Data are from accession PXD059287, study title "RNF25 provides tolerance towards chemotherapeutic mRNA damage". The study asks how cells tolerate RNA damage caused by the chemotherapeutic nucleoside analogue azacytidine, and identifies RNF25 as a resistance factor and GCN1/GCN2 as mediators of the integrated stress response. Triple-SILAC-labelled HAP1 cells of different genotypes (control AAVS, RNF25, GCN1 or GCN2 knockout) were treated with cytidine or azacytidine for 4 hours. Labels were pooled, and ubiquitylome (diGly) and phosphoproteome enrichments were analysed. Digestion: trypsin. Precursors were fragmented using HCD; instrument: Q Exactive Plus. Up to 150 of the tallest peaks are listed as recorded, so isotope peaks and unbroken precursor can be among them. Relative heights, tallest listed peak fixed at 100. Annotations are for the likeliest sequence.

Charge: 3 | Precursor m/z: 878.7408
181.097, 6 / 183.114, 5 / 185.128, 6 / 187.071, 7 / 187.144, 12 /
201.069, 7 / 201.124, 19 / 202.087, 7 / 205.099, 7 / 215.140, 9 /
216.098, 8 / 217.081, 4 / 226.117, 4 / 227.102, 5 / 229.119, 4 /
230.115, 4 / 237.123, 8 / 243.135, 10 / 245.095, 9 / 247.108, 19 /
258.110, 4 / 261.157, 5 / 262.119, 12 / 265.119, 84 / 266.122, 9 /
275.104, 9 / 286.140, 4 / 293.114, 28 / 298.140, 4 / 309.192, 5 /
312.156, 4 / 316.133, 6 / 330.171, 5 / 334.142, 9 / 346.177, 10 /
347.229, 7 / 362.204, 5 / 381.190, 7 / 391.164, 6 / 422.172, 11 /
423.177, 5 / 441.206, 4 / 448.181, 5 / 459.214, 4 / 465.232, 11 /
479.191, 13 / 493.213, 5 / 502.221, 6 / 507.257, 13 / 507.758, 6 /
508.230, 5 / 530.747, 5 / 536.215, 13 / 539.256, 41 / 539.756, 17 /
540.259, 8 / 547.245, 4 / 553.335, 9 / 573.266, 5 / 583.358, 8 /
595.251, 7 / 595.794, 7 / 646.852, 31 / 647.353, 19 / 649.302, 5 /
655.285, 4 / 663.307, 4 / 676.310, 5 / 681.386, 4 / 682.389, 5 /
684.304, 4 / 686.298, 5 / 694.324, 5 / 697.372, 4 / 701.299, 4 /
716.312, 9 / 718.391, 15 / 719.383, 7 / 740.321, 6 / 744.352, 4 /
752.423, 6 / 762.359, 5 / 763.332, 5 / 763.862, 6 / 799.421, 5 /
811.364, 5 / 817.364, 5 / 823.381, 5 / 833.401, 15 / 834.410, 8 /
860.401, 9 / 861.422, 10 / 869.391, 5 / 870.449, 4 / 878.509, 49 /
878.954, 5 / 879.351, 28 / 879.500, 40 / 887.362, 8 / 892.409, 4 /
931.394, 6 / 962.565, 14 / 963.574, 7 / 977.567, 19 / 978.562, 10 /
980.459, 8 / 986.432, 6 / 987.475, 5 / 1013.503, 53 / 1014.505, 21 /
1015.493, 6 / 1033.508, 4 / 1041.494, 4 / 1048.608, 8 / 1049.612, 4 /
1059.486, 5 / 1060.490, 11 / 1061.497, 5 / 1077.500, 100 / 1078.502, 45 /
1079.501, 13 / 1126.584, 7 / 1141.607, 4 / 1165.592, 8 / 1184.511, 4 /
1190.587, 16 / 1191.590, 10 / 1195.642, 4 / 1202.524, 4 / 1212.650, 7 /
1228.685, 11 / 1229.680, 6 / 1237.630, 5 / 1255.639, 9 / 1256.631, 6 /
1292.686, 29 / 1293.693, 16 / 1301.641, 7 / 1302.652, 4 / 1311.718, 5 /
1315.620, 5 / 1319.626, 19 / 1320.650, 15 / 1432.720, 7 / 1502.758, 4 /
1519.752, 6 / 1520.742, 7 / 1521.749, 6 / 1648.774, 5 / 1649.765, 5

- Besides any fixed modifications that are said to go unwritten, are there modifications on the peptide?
  Yes. Modification entry: oxidation on M16 and a diglycine remnant of ubiquitin on K19.

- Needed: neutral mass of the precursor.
  2633.201 Da. Working: subtract the proton mass 1.00728 from the m/z, then multiply by 3.

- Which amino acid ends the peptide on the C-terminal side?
  Lysine (K)

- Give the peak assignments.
  261.157 = y2 +NK, 362.204 = y3 +T, 718.391 = y5 +NK[GG], 833.401 = y6 +D, 980.459 = y7 +M[Oxidation], 1077.500 = y8 +P, 539.256 = y8²⁺, 1190.587 = y9 +L, 595.794 = y9²⁺, 1319.626 = y10 +E, 1432.720 = y11 +I, 1519.752 = y12 +S, 1648.774 = y13 +E, 293.114 = b2 +EY, 701.299 = b6, 887.362 = b8 +GE, 986.432 = b9 +V, 1202.524 = b11 +ES, 1013.503 = y8-CH4SO, 1059.486 = y8-H2O, 1060.490 = y8-NH3, 507.257 = y8-CH4SO²⁺, 530.747 = y8-NH3²⁺, 1126.584 = y9-CH4SO, 1255.639 = y10-CH4SO, 1301.641 = y10-H2O, 275.104 = b2-H2O, 422.172 = b3-H2O, 479.191 = b4-H2O, 536.215 = b5-H2O, 740.321 = b7-H2O, 1184.511 = b11-H2O, 265.119 = a2, 183.114 = SI-H2O internal, 187.071 = GE internal, 201.124 = SI internal, 205.099 = FG internal, 215.140 = IE-CO internal, 216.098 = TN internal, 217.081 = ES internal, 229.119 = EV internal, 243.135 = IE internal, 245.095 = PM[Oxidation] internal, 262.119 = FGG internal, 286.140 = GEV internal, 316.133 = FGE-H2O internal, 334.142 = FGE internal, 391.164 = GFGE internal, 459.214 = ESIE internal, 573.266 = DNK[GG]T internal, 266.122 = a2 isotope, 423.177 = b3-H2O isotope, 507.758 = y8-CH4SO²⁺ isotope, 539.756 = y8²⁺ isotope, 540.259 = y8²⁺ 2nd isotope, 834.410 = y6 isotope, 1014.505 = y8-CH4SO isotope, 1061.497 = y8-NH3 isotope, 1078.502 = y8 isotope, 1079.501 = y8 2nd isotope, 1191.590 = y9 isotope, 1302.652 = y10-H2O isotope, 1649.765 = y13 isotope

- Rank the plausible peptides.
  EYFGGFGEVESIELPM[Oxidation]DNK[GG]TNK
Confidence: very high
Lower-ranked matches: none

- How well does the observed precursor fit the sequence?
  The expected m/z is 878.7391, making the error +1.9 ppm.

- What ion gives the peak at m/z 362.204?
  Peak at m/z 362.204, assigned y3: the last 3 residues (TNK), charge 1+.

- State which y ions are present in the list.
  y2, y3, y5, y6, y7, y8, y9, y10, y11, y12 and y13.

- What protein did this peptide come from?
  Heterogeneous nuclear ribonucleoprotein D0 (HNRNPD, Q14103), residues 200 to 221.